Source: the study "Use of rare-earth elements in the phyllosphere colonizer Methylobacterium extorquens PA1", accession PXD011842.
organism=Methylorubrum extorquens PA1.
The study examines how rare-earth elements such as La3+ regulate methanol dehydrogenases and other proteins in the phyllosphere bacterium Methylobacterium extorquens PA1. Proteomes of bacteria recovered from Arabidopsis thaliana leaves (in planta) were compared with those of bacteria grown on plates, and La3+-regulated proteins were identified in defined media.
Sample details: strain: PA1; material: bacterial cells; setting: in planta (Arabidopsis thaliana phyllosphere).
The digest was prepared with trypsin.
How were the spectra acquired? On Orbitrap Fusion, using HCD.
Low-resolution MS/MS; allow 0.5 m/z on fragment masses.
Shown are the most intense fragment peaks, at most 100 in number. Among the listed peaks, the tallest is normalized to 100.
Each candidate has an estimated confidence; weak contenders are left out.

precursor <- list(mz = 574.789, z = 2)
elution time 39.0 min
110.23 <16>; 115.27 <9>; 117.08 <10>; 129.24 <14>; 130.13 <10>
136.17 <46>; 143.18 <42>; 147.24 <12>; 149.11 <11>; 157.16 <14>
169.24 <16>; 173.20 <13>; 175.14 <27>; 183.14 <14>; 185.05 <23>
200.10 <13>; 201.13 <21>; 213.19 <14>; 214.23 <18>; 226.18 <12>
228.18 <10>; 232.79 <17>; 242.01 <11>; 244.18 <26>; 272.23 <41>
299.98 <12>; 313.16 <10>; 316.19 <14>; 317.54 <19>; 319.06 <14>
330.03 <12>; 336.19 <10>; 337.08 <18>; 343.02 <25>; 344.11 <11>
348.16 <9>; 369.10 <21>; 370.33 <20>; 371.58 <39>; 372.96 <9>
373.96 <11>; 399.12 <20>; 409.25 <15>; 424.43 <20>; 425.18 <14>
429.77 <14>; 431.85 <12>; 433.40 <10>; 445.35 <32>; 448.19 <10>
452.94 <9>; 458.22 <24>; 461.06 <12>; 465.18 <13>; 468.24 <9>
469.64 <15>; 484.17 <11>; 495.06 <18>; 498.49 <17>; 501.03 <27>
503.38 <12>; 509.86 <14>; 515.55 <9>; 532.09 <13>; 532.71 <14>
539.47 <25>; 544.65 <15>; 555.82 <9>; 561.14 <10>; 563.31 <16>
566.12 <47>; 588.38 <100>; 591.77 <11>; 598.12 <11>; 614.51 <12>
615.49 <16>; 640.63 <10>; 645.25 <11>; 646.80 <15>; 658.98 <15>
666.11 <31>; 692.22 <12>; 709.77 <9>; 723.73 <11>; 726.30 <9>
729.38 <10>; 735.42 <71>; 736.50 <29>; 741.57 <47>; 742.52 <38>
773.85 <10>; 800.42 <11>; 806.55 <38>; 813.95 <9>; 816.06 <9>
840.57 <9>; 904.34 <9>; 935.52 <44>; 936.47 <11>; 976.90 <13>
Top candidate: AAAEAFGVDAAR [0.99]
Elemental formula: C49H77N15O17; Calculated monoisotopic mass: 1147.5622 Da; Protein match: Light-independent protochlorophyllide reductase subunit N (bchN, A0A1S1P7D5); Measured neutral mass: 1147.563 Da; Order taken from the database: G7-A11
Annotation: y6 at 588.38 | y7 at 735.42 | precursor-H2O²⁺ at 566.12 | y9 at 935.52 | b2 at 143.18 | y8 at 806.55 | y7+i at 736.50 | y1 at 175.14 | y11²⁺ at 539.47 | b3 at 214.23 | y1-H2O at 157.16 | y9+i at 936.47 | y2-H2O at 228.18